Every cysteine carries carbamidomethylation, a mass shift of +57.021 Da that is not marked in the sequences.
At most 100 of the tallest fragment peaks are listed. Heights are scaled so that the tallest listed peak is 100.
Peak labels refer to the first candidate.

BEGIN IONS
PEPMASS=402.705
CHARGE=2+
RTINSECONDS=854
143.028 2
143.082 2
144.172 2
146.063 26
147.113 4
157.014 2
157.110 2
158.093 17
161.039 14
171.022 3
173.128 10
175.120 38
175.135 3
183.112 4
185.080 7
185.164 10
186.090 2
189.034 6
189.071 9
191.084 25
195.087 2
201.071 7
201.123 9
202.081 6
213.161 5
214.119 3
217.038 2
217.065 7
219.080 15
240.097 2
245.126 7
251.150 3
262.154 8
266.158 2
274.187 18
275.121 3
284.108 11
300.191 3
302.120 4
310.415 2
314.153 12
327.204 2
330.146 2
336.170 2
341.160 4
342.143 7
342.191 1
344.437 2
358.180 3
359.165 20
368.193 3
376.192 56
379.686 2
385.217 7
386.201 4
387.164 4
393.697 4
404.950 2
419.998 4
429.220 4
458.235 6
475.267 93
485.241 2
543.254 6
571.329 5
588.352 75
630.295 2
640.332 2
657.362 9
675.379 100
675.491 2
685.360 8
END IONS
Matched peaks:
175.120	y1
262.154	y2
376.192	y3
475.267	y4
588.352	y5
657.362	y6
217.065	b2
330.146	b3
429.220	b4
543.254	b5
630.295	b6
157.110	y1-H2O
158.093	y1-NH3
245.126	y2-NH3
358.180	y3-H2O
359.165	y3-NH3
458.235	y4-NH3
571.329	y5-NH3
640.332	y6-NH3
189.071	a2
393.697	prec-H2O++
183.112	int. S[-18.0106]L
185.164	int. LV-CO
202.081	int. NS
213.161	int. LV
214.119	int. VN
327.204	int. LVN
Best match: M[+15.9949]S[-18.0106]LVNSR, probability 0.90
Mods: oxidation on M1 and dehydration on S2
Matched intensity: 54%
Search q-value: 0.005
Observed mass: 803.395 Da
Stretches of unproven order: none

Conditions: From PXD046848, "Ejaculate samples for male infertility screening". Sample organism: Homo sapiens. The sample: material: seminal plasma; clinical group: healthy normozoospermic fertile. Proteolytic enzyme: trypsin. Instrument = Q Exactive HF.